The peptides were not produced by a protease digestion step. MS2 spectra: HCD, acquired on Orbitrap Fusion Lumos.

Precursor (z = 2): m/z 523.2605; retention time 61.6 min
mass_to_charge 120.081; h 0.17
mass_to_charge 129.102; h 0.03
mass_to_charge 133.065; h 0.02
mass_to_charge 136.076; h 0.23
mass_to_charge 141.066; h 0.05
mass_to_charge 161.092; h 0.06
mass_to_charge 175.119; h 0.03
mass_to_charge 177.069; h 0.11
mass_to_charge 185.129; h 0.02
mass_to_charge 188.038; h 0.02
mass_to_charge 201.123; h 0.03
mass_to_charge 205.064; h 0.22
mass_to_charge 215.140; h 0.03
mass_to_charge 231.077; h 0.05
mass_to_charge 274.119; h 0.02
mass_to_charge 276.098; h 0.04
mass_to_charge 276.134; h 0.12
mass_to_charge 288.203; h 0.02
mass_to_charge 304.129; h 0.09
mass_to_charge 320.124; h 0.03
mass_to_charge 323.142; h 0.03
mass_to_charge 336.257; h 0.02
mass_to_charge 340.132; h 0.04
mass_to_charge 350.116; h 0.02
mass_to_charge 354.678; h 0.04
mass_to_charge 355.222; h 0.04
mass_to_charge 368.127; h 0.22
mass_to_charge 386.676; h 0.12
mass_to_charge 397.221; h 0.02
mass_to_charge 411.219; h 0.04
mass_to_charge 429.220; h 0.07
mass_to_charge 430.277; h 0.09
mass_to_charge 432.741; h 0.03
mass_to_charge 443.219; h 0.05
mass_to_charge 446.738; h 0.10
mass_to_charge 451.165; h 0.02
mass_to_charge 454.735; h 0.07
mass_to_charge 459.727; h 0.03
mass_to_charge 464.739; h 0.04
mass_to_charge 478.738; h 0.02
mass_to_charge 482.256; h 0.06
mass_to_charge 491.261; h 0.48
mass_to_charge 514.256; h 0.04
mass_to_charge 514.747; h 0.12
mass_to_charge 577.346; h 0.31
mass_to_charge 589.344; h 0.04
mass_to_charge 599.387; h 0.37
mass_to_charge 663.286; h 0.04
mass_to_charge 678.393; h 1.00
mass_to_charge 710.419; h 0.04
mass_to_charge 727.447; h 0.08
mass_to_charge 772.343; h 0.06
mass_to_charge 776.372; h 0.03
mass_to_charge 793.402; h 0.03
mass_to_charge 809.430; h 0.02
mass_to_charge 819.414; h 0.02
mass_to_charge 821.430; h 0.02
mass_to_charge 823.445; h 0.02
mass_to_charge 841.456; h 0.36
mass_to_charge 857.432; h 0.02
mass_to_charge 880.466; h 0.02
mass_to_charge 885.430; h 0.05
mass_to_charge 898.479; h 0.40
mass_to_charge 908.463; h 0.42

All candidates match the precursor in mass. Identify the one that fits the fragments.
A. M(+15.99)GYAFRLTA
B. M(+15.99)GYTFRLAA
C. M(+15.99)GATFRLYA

Answer: B
b and y ions with a match: 6 for A, 13 for B and 6 for C.

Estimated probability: 99%
Assigned peaks:
y(6)+: 678.393
p-CH4SO++: 491.261
y(8)+: 898.479
y(7)+: 841.456
y(5)+: 577.346
Y immonium: 136.076
b(2)+: 205.064
b(3)+: 368.127
F immonium: 120.081
p-NH3++: 514.747
b(6)++: 386.676
a(2)+: 177.069
b(3)-CH4SO+: 304.129
y(4)+: 430.277
y(2)+: 161.092
b(6)+: 772.343
b(2)-CH4SO+: 141.066
b(7)++: 443.219
b(7)+: 885.430
p-H2O++: 514.256
a(3)+: 340.132
y(8)-H2O+: 880.466
b(8)++: 478.738
b(7)-CH4SO+: 821.430
b(3)-H2O+: 350.116
internal-LA: 185.129
a(7)+: 857.432
b(4)-H2O+: 451.165
y(7)-H2O+: 823.445